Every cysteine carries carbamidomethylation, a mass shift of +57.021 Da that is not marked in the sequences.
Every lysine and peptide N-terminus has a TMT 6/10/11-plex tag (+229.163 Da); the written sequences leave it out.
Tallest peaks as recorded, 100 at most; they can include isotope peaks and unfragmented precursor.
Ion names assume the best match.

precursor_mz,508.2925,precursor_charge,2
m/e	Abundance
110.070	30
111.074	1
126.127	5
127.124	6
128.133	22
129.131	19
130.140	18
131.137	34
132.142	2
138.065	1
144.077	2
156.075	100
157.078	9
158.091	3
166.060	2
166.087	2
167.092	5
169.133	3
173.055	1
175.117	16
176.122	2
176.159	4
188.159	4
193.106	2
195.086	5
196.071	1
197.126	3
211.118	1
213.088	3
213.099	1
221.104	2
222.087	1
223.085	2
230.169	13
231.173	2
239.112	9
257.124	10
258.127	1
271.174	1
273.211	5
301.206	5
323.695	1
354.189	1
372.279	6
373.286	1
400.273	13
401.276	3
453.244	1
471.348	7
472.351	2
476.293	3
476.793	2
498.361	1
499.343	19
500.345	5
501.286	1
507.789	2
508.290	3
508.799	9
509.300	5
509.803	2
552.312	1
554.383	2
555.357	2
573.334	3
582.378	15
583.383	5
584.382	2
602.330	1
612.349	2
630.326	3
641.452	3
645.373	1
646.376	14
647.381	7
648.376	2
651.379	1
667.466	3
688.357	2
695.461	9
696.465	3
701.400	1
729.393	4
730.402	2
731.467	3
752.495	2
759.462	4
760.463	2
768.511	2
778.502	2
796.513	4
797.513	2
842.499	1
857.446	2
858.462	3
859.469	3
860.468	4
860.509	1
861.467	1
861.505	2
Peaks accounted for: 110.070 [imm(H)], 111.074 [imm(H) isotope], 126.127 [tag reporter], 127.124 [tag reporter], 128.133 [tag reporter], 129.131 [tag reporter], 130.140 [tag reporter], 131.137 [tag reporter], 132.142 [tag reporter isotope], 138.065 [y1-H2O], 156.075 [y1], 157.078 [y1 isotope], 230.169 [whole tag], 231.173 [whole tag isotope], 239.112 [y2-H2O], 257.124 [y2], 258.127 [y2 isotope], 273.211 [a1], 301.206 [b1], 372.279 [a2], 373.286 [a2 isotope], 400.273 [b2], 401.276 [b2 isotope], 453.244 [y4-CH4SO], 471.348 [a3], 472.351 [a3 isotope], 476.293 [precursor-CH4SO++], 476.793 [precursor-CH4SO++ isotope], 499.343 [b3], 500.345 [b3 isotope], 508.290 [precursor++], 552.312 [y5-CH4SO], 582.378 [b4-CH4SO], 583.383 [b4-CH4SO isotope], 584.382 [b4-CH4SO 2nd isotope], 646.376 [b4], 647.381 [b4 isotope], 651.379 [y6-CH4SO], 695.461 [b5-CH4SO], 696.465 [b5-CH4SO isotope], 731.467 [a5], 759.462 [b5], 760.463 [b5 isotope], 796.513 [b6-CH4SO], 797.513 [b6-CH4SO isotope], 842.499 [b6-H2O], 860.509 [b6]
Call: AVVM[+15.9949]ITH - 0.99
Elemental formula: C42[13C]4H79N10[15N]O12S | Matched intensity: 76% | Measured neutral mass: 1014.570 Da | Termini: one end was not made by the enzyme

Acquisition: EVs isolated from culture medium; proteins extracted with an exosome protein kit, reduced with DTT, alkylated with iodoacetamide, trypsin digested, C18 desalted, TMT labelled, HPLC fractionated, LC-MS/MS, MaxQuant. Recorded for this sample: organism: Haematococcus pluvialis; material: extracellular vesicles from culture medium; treatment: high light (350 µmol/m2/s) and sodium acetate (45 mM) stress; extract: exosome protein extraction kit, tryptic peptides; method: TMT labelling, HPLC fractionation, LC-MS/MS. Protein digestion was performed with trypsin.